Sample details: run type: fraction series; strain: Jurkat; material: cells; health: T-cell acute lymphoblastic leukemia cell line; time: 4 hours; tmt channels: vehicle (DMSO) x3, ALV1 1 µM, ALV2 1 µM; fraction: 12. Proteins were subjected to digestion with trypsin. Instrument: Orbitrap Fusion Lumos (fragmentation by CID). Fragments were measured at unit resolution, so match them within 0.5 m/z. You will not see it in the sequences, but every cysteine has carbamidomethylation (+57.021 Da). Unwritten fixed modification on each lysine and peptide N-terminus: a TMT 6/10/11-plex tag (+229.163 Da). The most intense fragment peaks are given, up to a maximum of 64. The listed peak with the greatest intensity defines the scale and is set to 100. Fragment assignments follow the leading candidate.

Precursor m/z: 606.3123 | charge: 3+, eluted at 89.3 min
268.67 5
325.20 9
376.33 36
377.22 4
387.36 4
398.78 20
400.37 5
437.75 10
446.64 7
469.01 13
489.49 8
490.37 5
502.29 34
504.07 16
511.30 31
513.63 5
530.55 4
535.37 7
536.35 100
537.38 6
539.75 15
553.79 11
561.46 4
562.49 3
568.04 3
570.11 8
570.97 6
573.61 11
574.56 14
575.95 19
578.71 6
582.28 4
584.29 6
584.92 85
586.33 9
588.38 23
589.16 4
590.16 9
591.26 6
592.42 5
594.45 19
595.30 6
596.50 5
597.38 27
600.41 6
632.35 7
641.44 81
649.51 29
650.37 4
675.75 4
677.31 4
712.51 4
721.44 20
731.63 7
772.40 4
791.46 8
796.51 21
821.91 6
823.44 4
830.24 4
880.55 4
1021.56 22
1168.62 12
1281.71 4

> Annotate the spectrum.
376.33 [y1+] | 536.35 [y2+] | 268.67 [y2++] | 649.51 [y3+] | 325.20 [y3++] | 796.51 [y4+] | 398.78 [y4++] | 791.46 [b5+] | 1021.56 [b7+] | 511.30 [b7++] | 1168.62 [b8+] | 584.92 [b8++] | 1281.71 [b9+] | 641.44 [b9++] | 387.36 [b5-H2O++] | 437.75 [b6-H2O++] | 502.29 [b7-H2O++] | 575.95 [b8-H2O++] | 712.51 [b10-H2O++] | 377.22 [y1+ 13C] | 537.38 [y2+ 13C] | 650.37 [y3+ 13C]

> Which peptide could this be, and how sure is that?
ESPTM(+15.99)TEFLCK, 99%